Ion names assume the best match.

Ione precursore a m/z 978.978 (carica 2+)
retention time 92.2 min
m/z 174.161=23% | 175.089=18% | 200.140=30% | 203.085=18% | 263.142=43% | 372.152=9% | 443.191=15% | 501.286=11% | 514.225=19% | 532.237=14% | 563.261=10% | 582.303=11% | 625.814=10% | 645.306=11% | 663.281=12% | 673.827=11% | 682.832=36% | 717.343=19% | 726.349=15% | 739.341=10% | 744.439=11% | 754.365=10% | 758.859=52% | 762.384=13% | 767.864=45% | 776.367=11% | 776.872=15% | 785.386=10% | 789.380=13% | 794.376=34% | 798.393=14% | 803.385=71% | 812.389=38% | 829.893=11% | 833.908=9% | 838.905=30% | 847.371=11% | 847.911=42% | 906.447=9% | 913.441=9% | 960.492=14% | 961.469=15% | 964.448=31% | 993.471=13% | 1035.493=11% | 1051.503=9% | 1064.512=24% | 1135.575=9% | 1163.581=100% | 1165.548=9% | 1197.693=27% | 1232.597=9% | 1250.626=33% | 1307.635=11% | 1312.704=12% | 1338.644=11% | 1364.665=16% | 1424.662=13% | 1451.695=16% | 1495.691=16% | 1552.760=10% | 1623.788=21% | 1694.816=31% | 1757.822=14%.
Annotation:
263.142 → y2
794.376 → y9
1051.503 → y12
1757.822 → y20
200.140 → b2
501.286 → b5
762.384 → b8
906.447 → b10
993.471 → b11
1064.512 → b12
1163.581 → b13
582.303 → b13^2
1250.626 → b14
625.814 → b14^2
1307.635 → b15
1364.665 → b16
682.832 → b16^2
1451.695 → b17
726.349 → b17^2
1552.760 → b18
776.872 → b18^2
1623.788 → b19
812.389 → b19^2
1694.816 → b20
847.911 → b20^2
913.441 → b21^2
776.367 → y9-H2O
1232.597 → b14-H2O
645.306 → b15-H2O^2
673.827 → b16-H2O^2
717.343 → b17-H2O^2
767.864 → b18-H2O^2
803.385 → b19-H2O^2
838.905 → b20-H2O^2
175.089 → internal AM-CO
203.085 → internal AM
563.261 → internal PGFGGF
Best candidate: KAPGFGGFGSSAVSGGSTAAMI [0.99]
Modifications: none
Chemical formula: C85H133N23O28S
Theoretical neutral mass: 1955.9411 Da
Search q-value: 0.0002
Cleavage: one end was not made by the enzyme

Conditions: Sampled organism(s): Cricetulus griseus. Experimental condition: strain: CHO-K1 (monoclonal antibody producing); material: cells; medium: SFM-II; treatment: 37 °C (no shift). Peptides were produced with trypsin as the protease. How were the spectra acquired? On Orbitrap Eclipse, using HCD.